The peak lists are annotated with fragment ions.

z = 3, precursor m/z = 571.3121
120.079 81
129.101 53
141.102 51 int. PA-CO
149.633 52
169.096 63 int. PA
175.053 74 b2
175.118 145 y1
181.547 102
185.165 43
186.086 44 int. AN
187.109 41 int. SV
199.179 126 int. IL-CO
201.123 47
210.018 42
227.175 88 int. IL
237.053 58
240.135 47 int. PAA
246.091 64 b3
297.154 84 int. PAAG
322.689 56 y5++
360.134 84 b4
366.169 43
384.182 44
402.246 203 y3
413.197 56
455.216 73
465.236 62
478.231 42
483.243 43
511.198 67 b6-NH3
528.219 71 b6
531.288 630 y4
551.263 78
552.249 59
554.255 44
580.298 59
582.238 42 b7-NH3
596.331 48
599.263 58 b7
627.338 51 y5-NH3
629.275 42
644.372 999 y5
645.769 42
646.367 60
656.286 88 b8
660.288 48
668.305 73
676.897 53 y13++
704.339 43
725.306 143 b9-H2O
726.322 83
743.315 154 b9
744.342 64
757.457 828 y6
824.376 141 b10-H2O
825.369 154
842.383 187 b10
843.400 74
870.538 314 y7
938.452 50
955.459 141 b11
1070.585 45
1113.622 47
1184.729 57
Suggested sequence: ACANPAAGSVILLENLR
Est. probability: 0.99
Theoretical neutral mass: 1710.9087 Da
Precursor error: +3.4 ppm
Matched intensity: 72%
Backbone bonds with an ion: 13 of 16
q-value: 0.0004

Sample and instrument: Organism of origin: Homo sapiens. The protease used was trypsin. Fragmentation was carried out by HCD, with Orbitrap Eclipse as the instrument.